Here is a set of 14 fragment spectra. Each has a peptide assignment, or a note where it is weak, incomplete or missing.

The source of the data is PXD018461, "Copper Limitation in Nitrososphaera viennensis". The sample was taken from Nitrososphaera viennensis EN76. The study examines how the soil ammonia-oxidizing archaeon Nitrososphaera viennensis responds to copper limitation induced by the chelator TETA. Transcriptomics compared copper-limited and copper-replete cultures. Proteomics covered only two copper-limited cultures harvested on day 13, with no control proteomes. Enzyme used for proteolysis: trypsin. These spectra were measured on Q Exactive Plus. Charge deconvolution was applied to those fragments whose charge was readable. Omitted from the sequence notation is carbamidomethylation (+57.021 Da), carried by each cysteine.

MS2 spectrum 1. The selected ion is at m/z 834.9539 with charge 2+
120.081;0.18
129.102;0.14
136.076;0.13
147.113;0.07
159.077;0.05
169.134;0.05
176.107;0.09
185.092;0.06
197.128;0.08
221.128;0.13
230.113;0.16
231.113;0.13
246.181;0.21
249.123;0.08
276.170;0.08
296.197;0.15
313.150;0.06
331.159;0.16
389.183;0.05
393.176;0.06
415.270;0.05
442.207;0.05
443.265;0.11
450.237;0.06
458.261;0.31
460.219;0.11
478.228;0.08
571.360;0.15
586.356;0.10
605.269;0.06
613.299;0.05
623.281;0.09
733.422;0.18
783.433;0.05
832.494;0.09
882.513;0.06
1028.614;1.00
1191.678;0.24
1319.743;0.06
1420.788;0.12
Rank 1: FTTGAYPVVFKPDVK
Probability correct: 99%
Could also be: none close
Peak identities: 120.081 F immonium, 129.102 y1-H2O, 136.076 Y immonium, 147.113 y1, 159.077 TG internal, 169.134 PV-CO internal, 197.128 PV internal, 221.128 a2, 230.113 TGA internal, 231.113 b2-H2O, 246.181 y2, 249.123 b2, 276.170 FK internal, 296.197 PVV internal, 331.159 TTGA internal, 389.183 b4-H2O, 393.176 TGAY internal, 443.265 PVVF internal, 450.237 a5, 458.261 y4, 460.219 b5-H2O, 478.228 b5, 571.360 PVVFK internal, 586.356 y5, 623.281 b6-H2O, 733.422 y6, 832.494 y7, 1028.614 y9, 1191.678 y10, 1319.743 y12, 1420.788 y13

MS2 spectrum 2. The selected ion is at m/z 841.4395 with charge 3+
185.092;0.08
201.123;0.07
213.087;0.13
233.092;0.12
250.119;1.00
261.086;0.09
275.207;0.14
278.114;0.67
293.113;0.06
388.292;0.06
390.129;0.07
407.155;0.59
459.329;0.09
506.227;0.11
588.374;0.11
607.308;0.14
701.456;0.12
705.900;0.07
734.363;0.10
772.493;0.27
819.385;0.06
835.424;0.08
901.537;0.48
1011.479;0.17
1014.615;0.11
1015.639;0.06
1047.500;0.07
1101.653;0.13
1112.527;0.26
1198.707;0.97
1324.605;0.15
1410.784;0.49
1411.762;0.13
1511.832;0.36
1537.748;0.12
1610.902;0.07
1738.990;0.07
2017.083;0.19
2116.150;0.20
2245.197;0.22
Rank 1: NYEVYDKVTPDPSIEAIEAIKK
Probability correct: 99%
Could also be: none close
Peak identities: 185.092 PS internal, 201.123 VT internal, 213.087 PD internal, 250.119 a2, 261.086 b2-NH3, 275.207 y2, 278.114 b2, 293.113 YE internal, 388.292 y3, 390.129 b3-NH3, 407.155 b3, 459.329 y4, 506.227 b4, 588.374 y5, 701.456 y6, 705.900 y13²⁺, 772.493 y7, 901.537 y8, 1011.479 b8, 1014.615 y9, 1101.653 y10, 1112.527 b9, 1198.707 y11, 1324.605 b11, 1410.784 y13, 1511.832 y14, 1610.902 y15, 1738.990 y16, 2017.083 y18, 2116.150 y19, 2245.197 y20

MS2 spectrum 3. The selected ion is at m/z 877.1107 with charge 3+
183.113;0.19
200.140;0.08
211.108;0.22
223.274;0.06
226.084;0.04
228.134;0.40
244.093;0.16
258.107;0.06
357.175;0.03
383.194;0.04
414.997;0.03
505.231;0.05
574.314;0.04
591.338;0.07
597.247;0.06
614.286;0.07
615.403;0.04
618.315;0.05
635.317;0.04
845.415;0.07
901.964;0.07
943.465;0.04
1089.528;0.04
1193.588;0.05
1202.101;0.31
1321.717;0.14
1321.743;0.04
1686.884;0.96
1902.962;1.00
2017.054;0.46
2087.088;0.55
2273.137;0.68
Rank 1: LNEGEAITDHIDFFSVHLPYRR
Probability correct: 90%
Could also be: none close
Peak identities: 200.140 a2, 211.108 b2-NH3, 226.084 NE-H2O internal, 228.134 b2, 244.093 NE internal, 258.107 GEA internal, 357.175 b3, 574.314 y4-NH3, 591.338 y4, 597.247 b6-NH3, 614.286 b6, 943.465 y15-NH3²⁺, 1193.588 b11, 1321.717 y10, 1686.884 y13, 1902.962 y15, 2087.088 y17, 2273.137 y19

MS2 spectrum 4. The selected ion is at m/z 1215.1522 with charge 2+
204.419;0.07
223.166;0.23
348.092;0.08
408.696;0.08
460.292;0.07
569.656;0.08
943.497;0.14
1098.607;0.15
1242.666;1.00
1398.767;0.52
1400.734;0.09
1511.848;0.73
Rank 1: ADGISVDFILGVGSPAEEIVTIAR
Probability correct: 60%
Could also be: none close
Peak identities: 460.292 y4, 1098.607 y10, 1242.666 y12, 1398.767 y14, 1511.848 y15

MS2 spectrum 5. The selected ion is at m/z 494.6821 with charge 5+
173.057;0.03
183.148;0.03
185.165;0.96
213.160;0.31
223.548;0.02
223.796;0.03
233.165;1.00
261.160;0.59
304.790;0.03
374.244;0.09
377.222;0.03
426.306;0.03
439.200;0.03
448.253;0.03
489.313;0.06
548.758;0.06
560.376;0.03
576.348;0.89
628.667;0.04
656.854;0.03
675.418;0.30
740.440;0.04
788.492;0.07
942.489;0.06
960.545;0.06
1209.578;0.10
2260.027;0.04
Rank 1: LFLVIGDTGIKHNTGDLVSSVRK
Probability correct: 90%
Could also be: none close
Peak identities: 173.057 GD internal, 185.165 LV-CO internal, 213.160 LV internal, 233.165 a2, 261.160 b2, 374.244 b3, 489.313 y4, 576.348 y5, 628.667 y18³⁺, 656.854 y12²⁺, 675.418 y6, 740.440 b7-H2O, 788.492 y7, 942.489 y18²⁺, 960.545 y9

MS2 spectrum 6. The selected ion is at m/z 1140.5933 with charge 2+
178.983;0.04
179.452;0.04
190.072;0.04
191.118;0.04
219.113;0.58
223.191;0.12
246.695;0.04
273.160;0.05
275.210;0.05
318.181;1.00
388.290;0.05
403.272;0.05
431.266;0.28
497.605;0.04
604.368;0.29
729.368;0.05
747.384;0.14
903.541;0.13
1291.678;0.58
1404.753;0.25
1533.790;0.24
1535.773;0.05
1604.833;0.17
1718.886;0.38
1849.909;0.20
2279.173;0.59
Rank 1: AFVLMNAELGSEDSLVSELKK
Probability correct: 99%
Could also be: none close
Peak identities: 191.118 a2, 219.113 b2, 275.210 y2, 318.181 b3, 388.290 y3, 403.272 a4, 431.266 b4, 604.368 y5, 729.368 b7-H2O, 747.384 b7, 903.541 y8, 1291.678 y12, 1404.753 y13, 1533.790 y14, 1604.833 y15, 1718.886 y16, 1849.909 y17

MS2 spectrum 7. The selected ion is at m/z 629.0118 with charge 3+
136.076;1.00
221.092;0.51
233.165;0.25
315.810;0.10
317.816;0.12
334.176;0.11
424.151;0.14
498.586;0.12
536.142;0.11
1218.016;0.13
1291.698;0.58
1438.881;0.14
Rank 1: YGLFLPTVTVKDAFGTR
Probability correct: 60%
Could also be: none close
Peak identities: 136.076 Y immonium, 221.092 b2, 334.176 b3, 1291.698 y12

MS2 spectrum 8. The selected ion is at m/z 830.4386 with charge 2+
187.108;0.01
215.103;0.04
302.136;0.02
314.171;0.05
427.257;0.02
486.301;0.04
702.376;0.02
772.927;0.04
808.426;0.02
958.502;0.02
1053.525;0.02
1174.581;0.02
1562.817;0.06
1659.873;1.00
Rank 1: DVVLYPRDTDRLTP
Probability correct: 90%
Could also be: none close
Peak identities: 187.108 a2, 215.103 b2, 314.171 b3, 427.257 b4, 486.301 y4, 702.376 y6, 772.927 y13²⁺, 958.502 b8, 1053.525 y9-NH3, 1174.581 b10, 1659.873 parent

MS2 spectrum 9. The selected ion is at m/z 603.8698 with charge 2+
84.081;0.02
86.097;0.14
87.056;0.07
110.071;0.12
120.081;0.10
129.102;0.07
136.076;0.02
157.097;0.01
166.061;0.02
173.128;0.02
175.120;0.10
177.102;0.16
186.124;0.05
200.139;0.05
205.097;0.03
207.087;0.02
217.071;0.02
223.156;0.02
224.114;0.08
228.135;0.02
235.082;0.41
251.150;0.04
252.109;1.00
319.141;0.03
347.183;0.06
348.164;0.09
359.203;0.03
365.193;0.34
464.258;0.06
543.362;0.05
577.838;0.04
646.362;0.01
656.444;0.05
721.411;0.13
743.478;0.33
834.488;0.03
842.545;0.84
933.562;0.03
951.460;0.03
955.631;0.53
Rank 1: NHIVSLVAVVR
Probability correct: 99%
Could also be: none close
Peak identities: 86.097 L/I immonium, 87.056 a1, 110.071 H immonium, 175.120 y1, 223.156 HI-CO internal, 224.114 a2, 235.082 b2-NH3, 251.150 HI internal, 252.109 b2, 347.183 b3-H2O, 348.164 b3-NH3, 365.193 b3, 464.258 b4, 543.362 y5, 646.362 b6-H2O, 656.444 y6, 743.478 y7, 834.488 b8, 842.545 y8, 933.562 b9, 955.631 y9

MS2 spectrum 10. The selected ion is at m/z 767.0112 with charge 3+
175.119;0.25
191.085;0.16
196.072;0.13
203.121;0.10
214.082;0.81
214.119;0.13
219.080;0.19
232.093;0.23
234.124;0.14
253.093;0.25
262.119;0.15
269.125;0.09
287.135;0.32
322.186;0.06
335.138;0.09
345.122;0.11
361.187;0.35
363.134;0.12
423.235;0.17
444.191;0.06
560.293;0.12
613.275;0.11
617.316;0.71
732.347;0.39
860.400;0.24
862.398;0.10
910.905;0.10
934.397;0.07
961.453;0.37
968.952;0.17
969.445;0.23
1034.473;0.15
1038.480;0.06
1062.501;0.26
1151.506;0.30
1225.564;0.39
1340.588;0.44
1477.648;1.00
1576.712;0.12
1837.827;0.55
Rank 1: GSSMVNFVHDYTTQDGHTFR
Probability correct: 99%
Could also be: none close
Peak identities: 175.119 y1, 191.085 SM-CO internal, 214.082 b3-H2O, 214.119 VN internal, 219.080 SM internal, 232.093 b3, 234.124 NF-CO internal, 253.093 HD internal, 262.119 NF internal, 322.186 y2, 335.138 a4, 345.122 b4-H2O, 361.187 VNF internal, 363.134 b4, 423.235 y3, 444.191 b5-H2O, 560.293 y4, 617.316 y5, 732.347 y6, 860.400 y7, 862.398 y14²⁺, 910.905 y15-NH3²⁺, 961.453 y8, 968.952 y16²⁺, 1034.473 y17²⁺, 1062.501 y9, 1225.564 y10, 1340.588 y11, 1477.648 y12, 1576.712 y13, 1837.827 y15

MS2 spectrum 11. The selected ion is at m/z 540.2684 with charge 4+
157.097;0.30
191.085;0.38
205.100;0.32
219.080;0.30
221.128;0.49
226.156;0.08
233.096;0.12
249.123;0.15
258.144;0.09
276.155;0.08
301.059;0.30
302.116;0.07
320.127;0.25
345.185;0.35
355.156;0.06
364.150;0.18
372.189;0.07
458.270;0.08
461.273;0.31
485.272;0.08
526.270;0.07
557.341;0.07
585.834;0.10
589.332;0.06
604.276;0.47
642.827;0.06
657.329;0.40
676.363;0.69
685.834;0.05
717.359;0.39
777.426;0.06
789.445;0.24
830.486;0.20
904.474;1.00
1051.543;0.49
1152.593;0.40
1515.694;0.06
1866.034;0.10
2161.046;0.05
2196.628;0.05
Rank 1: TMKENLASMTFDLSQGKEK
Probability correct: 99%
Could also be: none close
Peak identities: 191.085 SM-CO internal, 205.100 a2, 219.080 SM internal, 221.128 TF-CO internal, 233.096 b2, 249.123 TF internal, 258.144 y2-H2O, 276.155 y2, 302.116 SMT-H2O internal, 320.127 SMT internal, 364.150 TFD internal, 372.189 KEN internal, 461.273 y4, 485.272 KENL internal, 526.270 y9²⁺, 589.332 y5, 604.276 b5, 676.363 y6, 685.834 y12²⁺, 717.359 b6, 789.445 y7, 904.474 y8, 1051.543 y9, 1152.593 y10

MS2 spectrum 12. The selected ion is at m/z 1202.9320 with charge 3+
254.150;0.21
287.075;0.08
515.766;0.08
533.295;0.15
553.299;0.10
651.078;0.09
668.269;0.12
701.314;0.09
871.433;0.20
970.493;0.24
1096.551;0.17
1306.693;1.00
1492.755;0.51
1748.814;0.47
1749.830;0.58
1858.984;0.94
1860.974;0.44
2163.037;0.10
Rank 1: RDGDSLGGIVECTTSSLPVGLGEPIYASLEADLSK
Probability correct: 60%
Could also be: none close
Peak identities: 254.150 PVG internal, 533.295 y5, 553.299 PVGLGE internal, 701.314 b7, 871.433 b9, 970.493 b10, 1096.551 y10, 1306.693 y12, 1492.755 y14, 1748.814 b17, 1749.830 b17 iso1, 1858.984 y18

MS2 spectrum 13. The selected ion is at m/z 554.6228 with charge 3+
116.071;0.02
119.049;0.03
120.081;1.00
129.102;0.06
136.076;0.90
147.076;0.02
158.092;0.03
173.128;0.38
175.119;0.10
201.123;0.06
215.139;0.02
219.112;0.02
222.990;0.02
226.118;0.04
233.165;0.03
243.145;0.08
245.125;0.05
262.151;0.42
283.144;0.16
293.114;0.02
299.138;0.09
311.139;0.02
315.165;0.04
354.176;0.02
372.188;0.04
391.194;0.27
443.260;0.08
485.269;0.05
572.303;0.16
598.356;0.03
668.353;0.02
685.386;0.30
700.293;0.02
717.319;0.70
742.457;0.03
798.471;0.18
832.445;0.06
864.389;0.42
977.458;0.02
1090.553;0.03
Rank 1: SINKEILFYYESR
Probability correct: 99%
Could also be: none close
Peak identities: 120.081 F immonium, 136.076 Y immonium, 158.092 y1-NH3, 173.128 a2, 175.119 y1, 201.123 b2, 243.145 NK internal, 245.125 y2-NH3, 262.151 y2, 283.144 FY-CO internal, 293.114 YE internal, 311.139 FY internal, 315.165 b3, 354.176 NKE-H2O internal, 372.188 NKE internal, 391.194 y3, 443.260 b4, 485.269 INKE internal, 572.303 b5, 685.386 b6, 700.293 y5-NH3, 717.319 y5, 798.471 b7, 864.389 y6, 1090.553 y8

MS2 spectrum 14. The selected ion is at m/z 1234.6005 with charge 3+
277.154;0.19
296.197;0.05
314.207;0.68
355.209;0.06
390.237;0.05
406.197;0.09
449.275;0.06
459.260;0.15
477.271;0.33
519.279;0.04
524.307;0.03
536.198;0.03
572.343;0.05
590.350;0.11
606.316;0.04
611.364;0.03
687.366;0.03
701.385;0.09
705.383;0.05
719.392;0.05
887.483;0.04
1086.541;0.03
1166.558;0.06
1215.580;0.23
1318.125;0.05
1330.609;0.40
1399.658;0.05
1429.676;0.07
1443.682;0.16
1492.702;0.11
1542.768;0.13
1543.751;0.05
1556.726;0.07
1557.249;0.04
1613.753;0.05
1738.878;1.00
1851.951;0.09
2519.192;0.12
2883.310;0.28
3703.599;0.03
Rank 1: SILYIEVSYDSTSYNDLPVLVDESQEMKQHAK
Probability correct: 90%
Could also be: none close
Peak identities: 277.154 LY internal, 296.197 b3-H2O, 314.207 b3, 355.209 y3, 390.237 ILY internal, 406.197 YIE internal, 449.275 a4, 459.260 b4-H2O, 477.271 b4, 519.279 LYIE internal, 524.307 PVLVD internal, 572.343 b5-H2O, 590.350 b5, 611.364 y5, 701.385 b6-H2O, 719.392 b6, 887.483 b8-H2O, 1086.541 y9, 1215.580 y10, 1330.609 y11, 1429.676 y12, 1542.768 y13, 1556.726 y27²⁺, 1738.878 y15, 1851.951 y16, 2519.192 y22